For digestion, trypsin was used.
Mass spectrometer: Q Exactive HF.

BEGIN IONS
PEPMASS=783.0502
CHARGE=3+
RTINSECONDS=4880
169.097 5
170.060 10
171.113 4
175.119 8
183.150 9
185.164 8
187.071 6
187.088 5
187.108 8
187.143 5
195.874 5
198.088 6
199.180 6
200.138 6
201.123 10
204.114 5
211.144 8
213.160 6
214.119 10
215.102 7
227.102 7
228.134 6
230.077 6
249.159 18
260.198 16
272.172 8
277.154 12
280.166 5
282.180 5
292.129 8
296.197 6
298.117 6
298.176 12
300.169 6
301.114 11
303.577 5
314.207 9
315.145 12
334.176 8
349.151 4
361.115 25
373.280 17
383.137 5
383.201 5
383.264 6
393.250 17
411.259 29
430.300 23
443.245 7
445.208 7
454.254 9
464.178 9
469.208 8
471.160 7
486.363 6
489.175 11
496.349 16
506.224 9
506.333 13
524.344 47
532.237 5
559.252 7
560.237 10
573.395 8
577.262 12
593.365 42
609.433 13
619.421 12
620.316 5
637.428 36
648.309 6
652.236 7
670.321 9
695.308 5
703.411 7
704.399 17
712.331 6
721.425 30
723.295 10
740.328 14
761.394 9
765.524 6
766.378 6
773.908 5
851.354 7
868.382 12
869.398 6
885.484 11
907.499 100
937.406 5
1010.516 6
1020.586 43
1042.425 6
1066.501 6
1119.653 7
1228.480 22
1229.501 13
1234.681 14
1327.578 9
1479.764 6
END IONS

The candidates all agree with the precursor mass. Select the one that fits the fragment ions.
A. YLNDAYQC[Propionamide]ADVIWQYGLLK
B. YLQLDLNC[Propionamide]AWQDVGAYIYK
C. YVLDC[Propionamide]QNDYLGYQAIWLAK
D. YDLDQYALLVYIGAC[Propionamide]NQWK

Option A. How many b and y ions does each candidate match? 20 for A, 1 for B, 0 for C and 0 for D.

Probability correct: 99%
Ions assigned: {"907.50": "y7", "1020.59": "y8", "593.37": "y5", "721.43": "y6", "361.12": "C[Propionamide]AD internal", "430.30": "y4", "1228.48": "b10", "249.16": "a2", "373.28": "y3", "704.40": "y6-NH3", "260.20": "y2", "1234.68": "y10", "740.33": "b6", "577.26": "b5", "277.15": "b2", "868.38": "b7", "315.15": "WQ internal", "489.18": "QC[Propionamide]AD internal", "301.11": "NDA internal", "560.24": "b5-NH3", "723.30": "b6-NH3", "454.25": "y7^2", "464.18": "NDAY internal", "1327.58": "b11", "506.22": "b4", "185.16": "VI-CO internal", "334.18": "YGL internal", "187.11": "DV-CO internal", "292.13": "YQ internal", "1119.65": "y9", "215.10": "DV internal", "559.25": "b5-H2O", "851.35": "b7-NH3", "228.13": "LN internal", "300.17": "IW internal", "213.16": "VI internal", "1479.76": "y12", "230.08": "ND internal", "1042.43": "b8", "712.33": "a6", "200.14": "LN-CO internal", "187.07": "DA internal", "187.14": "y3^2", "349.15": "QYG internal", "171.11": "GL internal"}